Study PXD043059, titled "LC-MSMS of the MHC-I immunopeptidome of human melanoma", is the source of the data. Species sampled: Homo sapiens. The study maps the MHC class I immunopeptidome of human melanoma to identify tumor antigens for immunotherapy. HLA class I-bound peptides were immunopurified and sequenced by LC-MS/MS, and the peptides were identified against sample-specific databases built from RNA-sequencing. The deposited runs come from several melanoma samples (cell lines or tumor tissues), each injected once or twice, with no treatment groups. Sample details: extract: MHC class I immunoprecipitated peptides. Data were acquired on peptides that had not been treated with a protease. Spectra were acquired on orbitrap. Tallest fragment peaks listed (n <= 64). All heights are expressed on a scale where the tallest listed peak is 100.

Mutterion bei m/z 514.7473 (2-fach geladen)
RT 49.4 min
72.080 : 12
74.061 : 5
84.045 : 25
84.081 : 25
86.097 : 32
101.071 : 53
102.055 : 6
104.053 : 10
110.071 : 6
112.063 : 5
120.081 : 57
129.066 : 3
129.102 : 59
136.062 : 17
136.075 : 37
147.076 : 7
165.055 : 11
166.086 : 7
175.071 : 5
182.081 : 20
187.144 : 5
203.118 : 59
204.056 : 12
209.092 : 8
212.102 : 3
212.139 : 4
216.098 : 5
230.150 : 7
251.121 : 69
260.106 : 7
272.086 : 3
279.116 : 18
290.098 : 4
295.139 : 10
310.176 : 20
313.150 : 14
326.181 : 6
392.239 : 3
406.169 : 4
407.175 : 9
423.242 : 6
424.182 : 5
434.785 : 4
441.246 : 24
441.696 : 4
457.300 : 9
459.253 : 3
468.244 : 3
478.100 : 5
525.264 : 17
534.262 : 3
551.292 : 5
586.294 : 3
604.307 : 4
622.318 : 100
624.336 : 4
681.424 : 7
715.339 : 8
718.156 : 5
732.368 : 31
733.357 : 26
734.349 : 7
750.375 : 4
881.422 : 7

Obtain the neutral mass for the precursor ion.
Multiplying (m/z − 1.00728) by 2 gives a neutral mass of 1027.480 Da.

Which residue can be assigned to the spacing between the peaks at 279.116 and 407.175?
The distance between the peaks is 128.059, which fits the residue mass of glutamine (Q), 128.059.

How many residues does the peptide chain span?
Peptide length = 9 residues.

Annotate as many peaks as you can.
182.081 (y1 +Y) | 310.176 (y2 +K) | 468.244 (y4 +GT) | 525.264 (y5 +G) | 622.318 (y6 +P) | 750.375 (y7 +Q) | 881.422 (y8 +M) | 279.116 (b2 +FM) | 407.175 (b3 +Q) | 604.307 (y6-H2O) | 732.368 (y7-H2O) | 733.357 (y7-NH3) | 251.121 (a2) | 212.102 (int PGG) | 212.139 (int TK-H2O) | 216.098 (int GGT) | 230.150 (int TK) | 260.106 (int MQ) | 313.150 (int PGGT) | 441.246 (int PGGTK) | 74.061 (imm(T)) | 84.045 (imm(Q-NH3)) | 84.081 (imm(K-NH3)) | 101.071 (imm(Q)) | 104.053 (imm(M)) | 120.081 (imm(F)) | 136.075 (imm(Y))

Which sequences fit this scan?
FMQPGGTKY [99%]

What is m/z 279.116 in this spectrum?
Ion: b2. m/z: 279.116. Corresponds to the first 2 residues (FM), charge 1+.